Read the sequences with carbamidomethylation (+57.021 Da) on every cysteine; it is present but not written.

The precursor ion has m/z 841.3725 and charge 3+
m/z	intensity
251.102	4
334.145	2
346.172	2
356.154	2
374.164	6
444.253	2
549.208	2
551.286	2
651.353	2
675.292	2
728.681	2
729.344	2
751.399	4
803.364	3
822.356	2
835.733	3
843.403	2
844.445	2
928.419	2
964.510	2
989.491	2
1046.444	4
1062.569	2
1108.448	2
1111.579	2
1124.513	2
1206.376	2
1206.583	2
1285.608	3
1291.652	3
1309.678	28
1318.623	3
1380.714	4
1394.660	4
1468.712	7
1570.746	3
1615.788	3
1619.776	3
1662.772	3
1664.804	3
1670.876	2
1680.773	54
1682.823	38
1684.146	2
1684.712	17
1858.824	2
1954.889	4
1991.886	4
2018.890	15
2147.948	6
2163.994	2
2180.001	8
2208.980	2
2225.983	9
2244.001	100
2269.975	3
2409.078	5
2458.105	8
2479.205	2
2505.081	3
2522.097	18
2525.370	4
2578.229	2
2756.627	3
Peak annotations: y5+ at 675.292 | y6+ +F at 822.356 | y8+ +SH at 1046.444 | y15++ at 928.419 | y16+ +Y at 2018.890 | y18+ +PQ at 2244.001 | b18+ at 2269.975 | y16-CH4SO+ at 1954.889 | y18-CH4SO+ at 2180.001 | y18-H2O+ at 2225.983 | a2+ at 251.102 | p+ at 2522.097 | int PQYC at 549.208
Proposed sequence: DYPQYCQHLASISHFM[Oxidation]QFPH
Conf.: uncertain
Measured neutral mass: 2521.096 Da

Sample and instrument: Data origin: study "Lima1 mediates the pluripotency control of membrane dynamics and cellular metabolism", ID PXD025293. The sample was prepared from Mus musculus. Sample conditions: treatment: proximity-dependent biotinylation of Lima1 interactors; extract: anti-biotin antibody enrichment of biotinylated peptides. Enzyme used for proteolysis: trypsin. Acquisition instrument: timsTOF Pro. Fragment peaks have been charge-reduced to 1+ wherever their charge could be determined.